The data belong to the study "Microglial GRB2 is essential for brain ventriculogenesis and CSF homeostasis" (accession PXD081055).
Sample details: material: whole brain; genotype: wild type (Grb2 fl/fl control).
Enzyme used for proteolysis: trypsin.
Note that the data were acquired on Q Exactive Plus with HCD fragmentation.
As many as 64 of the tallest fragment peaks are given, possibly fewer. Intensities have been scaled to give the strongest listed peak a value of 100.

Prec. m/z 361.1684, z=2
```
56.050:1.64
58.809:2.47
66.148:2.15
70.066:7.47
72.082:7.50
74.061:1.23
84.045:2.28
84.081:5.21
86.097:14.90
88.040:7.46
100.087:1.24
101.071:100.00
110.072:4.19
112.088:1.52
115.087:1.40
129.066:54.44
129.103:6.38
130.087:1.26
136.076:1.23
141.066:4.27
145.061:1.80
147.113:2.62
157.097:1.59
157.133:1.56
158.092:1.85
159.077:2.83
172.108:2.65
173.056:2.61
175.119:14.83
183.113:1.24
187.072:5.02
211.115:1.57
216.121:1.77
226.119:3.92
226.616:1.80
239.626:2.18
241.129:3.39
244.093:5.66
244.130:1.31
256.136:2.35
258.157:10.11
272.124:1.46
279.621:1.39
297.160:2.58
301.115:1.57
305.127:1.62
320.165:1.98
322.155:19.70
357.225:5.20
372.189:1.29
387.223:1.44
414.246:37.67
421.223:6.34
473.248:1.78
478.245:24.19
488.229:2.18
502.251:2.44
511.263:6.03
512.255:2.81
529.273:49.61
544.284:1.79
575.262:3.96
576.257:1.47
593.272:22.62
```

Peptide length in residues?
Its length is 7 residues.

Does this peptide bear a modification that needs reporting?
Yes: oxidation on M6.

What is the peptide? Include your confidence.
GADGVM(+15.99)R, almost certain

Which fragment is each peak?
Imm-V (72.082) | Imm-D (88.040) | a(2) (101.071) | Imm-R-17 (112.088) | b(2) (129.066) | GV-28 internal (129.103) | DG-28 internal (145.061) | GV internal (157.097) | y(1)-17 (158.092) | AD-28 internal (159.077) | DG internal (173.056) | y(1) (175.119) | AD internal (187.072) | y(4)^2 (239.626) | b(3) (244.093) | y(2)-64 (258.157) | DGV internal (272.124) | b(4) (301.115) | y(2)-17 (305.127) | y(2) (322.155) | y(3)-64 (357.225) | y(4)-64 (414.246) | y(3) (421.223) | y(4) (478.245) | y(5)-64 (529.273) | y(5)-18 (575.262) | y(5) (593.272)

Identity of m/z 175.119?
The annotation at m/z 175.119 is y(1), which stands for the last residue (R), charge 1+.

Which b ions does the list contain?
b2, b3 and b4.

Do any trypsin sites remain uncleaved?
The peptide contains none.